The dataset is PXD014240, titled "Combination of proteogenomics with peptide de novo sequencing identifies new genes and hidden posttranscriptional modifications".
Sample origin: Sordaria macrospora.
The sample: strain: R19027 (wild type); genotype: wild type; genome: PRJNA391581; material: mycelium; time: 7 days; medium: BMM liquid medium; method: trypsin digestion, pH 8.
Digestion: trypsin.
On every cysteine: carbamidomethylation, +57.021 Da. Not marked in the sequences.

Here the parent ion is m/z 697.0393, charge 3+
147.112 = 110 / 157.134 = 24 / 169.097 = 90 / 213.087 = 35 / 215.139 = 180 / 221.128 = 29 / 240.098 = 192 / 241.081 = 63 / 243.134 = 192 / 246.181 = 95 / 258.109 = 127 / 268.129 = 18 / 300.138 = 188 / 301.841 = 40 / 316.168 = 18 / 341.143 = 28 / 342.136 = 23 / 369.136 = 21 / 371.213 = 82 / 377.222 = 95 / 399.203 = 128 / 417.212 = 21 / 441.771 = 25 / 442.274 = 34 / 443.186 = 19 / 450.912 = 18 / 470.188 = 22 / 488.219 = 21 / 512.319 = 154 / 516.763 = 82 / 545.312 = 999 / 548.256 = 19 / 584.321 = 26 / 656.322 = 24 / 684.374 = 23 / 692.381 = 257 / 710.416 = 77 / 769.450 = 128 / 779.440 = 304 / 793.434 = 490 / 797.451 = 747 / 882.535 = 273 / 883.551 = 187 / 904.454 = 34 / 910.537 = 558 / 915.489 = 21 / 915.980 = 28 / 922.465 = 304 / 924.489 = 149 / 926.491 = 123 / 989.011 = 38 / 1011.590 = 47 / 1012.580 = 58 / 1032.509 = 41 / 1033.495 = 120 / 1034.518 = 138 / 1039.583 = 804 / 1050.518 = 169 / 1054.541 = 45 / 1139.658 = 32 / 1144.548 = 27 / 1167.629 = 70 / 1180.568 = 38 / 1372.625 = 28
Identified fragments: y(1) at 147.112; y(2) at 246.181; y(3) at 377.222; y(5) at 545.312; y(6) at 692.381; y(7) at 793.434; y(8) at 922.465; y(9) at 1050.518; b(2) at 243.134; b(4) at 512.319; b(6) at 710.416; b(7) at 797.451; b(8) at 910.537; b(9) at 1039.583; b(10) at 1167.629; b(10)++ at 584.321; y(8)-H2O at 904.454; y(9)-H2O at 1032.509; y(9)-NH3 at 1033.495; y(9)-H2O++ at 516.763; b(7)-H2O at 779.440; a(2) at 215.139; a(8) at 882.535; a(9) at 1011.590; int. PA at 169.097; int. EQ-H2O at 240.098; int. EQ at 258.109; int. PAM at 300.138; int. FPA at 316.168; int. PAMV at 399.203; int. TFPA at 417.212; int. PTSIEQ at 656.322
Peptide call: IELRPTSIEQETFPAMVK
Confidence: 0.99
PTMs: none | Calculated mass: 2088.0925 Da | Precursor error: +1.7 ppm | Bonds covered: 13 of 17 | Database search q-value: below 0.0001 | Protein match: Mannose-1-phosphate guanyltransferase (SMACR_07928, A0A8S8ZBS7) | Precursor neutral mass: 2088.096 Da | Stretches of unproven order: I1-E2, L3-R4, P5-T6, P14-A15